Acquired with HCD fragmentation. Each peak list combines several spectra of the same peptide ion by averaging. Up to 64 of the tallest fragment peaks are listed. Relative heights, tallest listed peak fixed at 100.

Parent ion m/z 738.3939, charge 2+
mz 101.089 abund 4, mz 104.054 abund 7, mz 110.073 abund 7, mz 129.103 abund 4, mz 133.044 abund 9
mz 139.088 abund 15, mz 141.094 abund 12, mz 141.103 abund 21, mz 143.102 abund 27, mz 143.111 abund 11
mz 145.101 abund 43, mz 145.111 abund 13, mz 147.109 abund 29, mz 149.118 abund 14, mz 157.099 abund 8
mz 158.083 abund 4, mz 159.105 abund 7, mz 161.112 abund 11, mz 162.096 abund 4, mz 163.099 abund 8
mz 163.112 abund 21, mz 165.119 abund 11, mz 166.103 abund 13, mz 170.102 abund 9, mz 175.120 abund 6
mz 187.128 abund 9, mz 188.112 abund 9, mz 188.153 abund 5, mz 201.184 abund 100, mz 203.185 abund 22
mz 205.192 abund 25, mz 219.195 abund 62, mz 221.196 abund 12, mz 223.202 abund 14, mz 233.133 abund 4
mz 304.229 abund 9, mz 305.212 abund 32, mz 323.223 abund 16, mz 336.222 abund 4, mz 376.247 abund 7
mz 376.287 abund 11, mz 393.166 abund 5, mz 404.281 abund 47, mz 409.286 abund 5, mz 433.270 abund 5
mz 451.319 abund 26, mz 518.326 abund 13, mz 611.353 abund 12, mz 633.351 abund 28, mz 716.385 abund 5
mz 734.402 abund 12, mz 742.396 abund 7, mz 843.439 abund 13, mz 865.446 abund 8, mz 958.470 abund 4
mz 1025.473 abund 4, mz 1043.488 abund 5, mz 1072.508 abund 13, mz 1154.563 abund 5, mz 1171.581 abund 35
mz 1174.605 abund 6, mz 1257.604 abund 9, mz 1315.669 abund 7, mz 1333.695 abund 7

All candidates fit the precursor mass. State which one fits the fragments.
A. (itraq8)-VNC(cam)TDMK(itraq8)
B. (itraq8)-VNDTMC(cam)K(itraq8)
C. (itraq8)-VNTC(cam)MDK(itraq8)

Best fit: B

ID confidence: very high
Interpreted peaks: 451.319 [y1+], 611.353 [y2+], 742.396 [y3+], 843.439 [y4+], 958.470 [y5+], 1072.508 [y6+], 404.281 [b1+], 518.326 [b2+], 633.351 [b3+], 734.402 [b4+], 865.446 [b5+], 1025.473 [b6+], 716.385 [b4-H2O+], 376.287 [a1+], 104.054 [Imm-M], 133.044 [Imm-C(cam)], 305.212 [tag ion]